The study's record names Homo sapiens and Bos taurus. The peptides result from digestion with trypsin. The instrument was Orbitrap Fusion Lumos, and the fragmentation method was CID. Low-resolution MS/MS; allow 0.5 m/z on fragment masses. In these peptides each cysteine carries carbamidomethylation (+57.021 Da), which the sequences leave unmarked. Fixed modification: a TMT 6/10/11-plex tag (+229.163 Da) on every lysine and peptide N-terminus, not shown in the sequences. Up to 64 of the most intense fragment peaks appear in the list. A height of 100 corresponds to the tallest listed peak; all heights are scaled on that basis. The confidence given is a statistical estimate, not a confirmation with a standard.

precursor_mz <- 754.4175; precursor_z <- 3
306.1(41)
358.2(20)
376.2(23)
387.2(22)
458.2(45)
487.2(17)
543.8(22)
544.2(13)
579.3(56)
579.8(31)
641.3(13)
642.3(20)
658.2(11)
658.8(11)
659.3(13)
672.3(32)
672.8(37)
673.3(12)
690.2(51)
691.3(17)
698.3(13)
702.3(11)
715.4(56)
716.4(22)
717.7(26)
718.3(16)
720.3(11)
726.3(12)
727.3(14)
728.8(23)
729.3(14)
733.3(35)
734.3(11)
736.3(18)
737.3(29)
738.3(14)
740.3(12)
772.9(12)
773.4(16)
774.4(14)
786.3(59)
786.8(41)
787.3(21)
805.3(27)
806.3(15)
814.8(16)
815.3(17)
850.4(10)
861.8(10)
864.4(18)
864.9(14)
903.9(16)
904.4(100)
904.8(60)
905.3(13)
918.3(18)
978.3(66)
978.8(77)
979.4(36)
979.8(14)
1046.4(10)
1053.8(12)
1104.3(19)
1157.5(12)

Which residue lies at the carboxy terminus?
It is arginine (R).

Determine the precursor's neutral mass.
It is 2260.231 Da, since (m/z − 1.00728) × 3 gives that value.

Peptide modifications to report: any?
No modification to report.

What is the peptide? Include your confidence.
1) AKDAELAWIDGVLDMR | 99%

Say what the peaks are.
978.8 -> b14^2, 786.3 -> b10^2, 690.2 -> y6, 306.1 -> y2, 672.8 -> b8^2, 805.3 -> y7, 728.8 -> b9^2, 543.8 -> b6^2 or y9-H2O^2, 387.2 -> b3^2, 1104.3 -> y9, 918.3 -> y8, 864.4 -> b12^2, 691.3 -> y6 M+1, 487.2 -> b5^2, 773.4 -> b3, 814.8 -> b11^2, 806.3 -> y7 M+1, 1157.5 -> b7, 658.2 -> b2

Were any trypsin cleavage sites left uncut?
missed=1; after K2.

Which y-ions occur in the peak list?
y2, y6, y7, y8 and y9.

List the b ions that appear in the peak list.
b2, b3, b5, b7, b8, b9, b10, b11, b12 and b14.